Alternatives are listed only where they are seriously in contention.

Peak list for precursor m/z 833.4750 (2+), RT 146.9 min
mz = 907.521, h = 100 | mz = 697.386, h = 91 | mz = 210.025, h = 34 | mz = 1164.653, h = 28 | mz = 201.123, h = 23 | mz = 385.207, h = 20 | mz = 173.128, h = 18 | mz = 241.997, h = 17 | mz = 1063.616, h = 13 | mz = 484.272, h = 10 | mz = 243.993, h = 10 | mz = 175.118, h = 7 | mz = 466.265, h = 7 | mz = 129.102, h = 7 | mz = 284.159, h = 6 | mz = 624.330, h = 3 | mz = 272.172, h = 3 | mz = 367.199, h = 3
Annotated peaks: 697.386: y6; 907.521: y8; 1063.616: y10; 1164.653: y11; 201.123: b2; 129.102: y1-H2O; 284.159: b3-H2O; 385.207: b4-H2O; 484.272: b5-H2O; 173.128: a2
Peptide: TVTTVTGVPLPPDQLK 90%
Mods: none | Formula: C75H128N18O24 | Calculated mass: 1664.9349 Da | Error: +0.3 ppm | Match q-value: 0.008 | Taxon: Pseudomonas putida | Neutral mass: 1664.935 Da

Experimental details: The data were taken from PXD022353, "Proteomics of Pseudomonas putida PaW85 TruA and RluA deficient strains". The sample was obtained from Pseudomonas putida KT2440. Recorded for this sample: strain: PaW85 (KT2440 isogenic); material: whole cells; genotype: wild type; medium: M9 glucose + casamino acids; time: mid-log phase. Digestion of the proteins employed trypsin. Spectra from LTQ Orbitrap XL.